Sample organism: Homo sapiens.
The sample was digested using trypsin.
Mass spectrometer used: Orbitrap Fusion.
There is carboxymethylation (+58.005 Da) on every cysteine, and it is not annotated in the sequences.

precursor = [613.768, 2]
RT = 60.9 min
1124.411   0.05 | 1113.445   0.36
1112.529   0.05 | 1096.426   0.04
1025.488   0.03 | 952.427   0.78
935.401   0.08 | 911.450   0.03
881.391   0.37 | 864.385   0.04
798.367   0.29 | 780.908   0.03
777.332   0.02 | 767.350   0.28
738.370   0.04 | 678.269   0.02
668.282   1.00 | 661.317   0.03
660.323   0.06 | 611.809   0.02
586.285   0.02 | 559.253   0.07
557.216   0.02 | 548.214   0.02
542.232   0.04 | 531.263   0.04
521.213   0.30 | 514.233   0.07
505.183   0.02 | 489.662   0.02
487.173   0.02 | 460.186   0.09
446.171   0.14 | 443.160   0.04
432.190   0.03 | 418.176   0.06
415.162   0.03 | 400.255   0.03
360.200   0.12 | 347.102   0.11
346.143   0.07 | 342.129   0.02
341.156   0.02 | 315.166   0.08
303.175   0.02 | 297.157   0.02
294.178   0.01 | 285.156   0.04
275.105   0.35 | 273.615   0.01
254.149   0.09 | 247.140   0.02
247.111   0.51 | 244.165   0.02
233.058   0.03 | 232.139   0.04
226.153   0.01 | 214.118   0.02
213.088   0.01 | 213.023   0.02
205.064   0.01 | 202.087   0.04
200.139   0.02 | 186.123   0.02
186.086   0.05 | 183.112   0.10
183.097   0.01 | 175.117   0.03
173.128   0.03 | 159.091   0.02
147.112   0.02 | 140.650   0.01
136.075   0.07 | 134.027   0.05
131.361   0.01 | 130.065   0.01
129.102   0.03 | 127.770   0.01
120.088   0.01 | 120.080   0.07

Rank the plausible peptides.
- ICANVFCGAGR	almost certain

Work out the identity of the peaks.
120.080 is imm(F), 175.117 is y1, 186.086 is AN internal, 186.123 is NV-CO internal, 205.064 is CA-CO internal, 214.118 is NV internal, 232.139 is y2, 233.058 is CA internal, 247.111 is a2, 275.105 is b2, 285.156 is ANV internal, 303.175 is y3, 346.143 is b3, 347.102 is CAN internal, 360.200 is y4, 432.190 is a4, 443.160 is b4-NH3, 446.171 is CANV internal, 460.186 is b4, 521.213 is y5, 542.232 is b5-NH3, 559.253 is b5, 668.282 is y6, 767.350 is y7, 881.391 is y8, 935.401 is y9-NH3, 952.427 is y9, 1096.426 is y10-NH3, 1113.445 is y10
Looks chimeric with: ISNIPDEYFK/2 at m/z 613.31, with 147.112 is y1, 294.178 is y2, 315.166 is b3, 586.285 is y4, 798.367 is y6, 911.450 is y7, 1025.488 is y8, 1112.529 is y9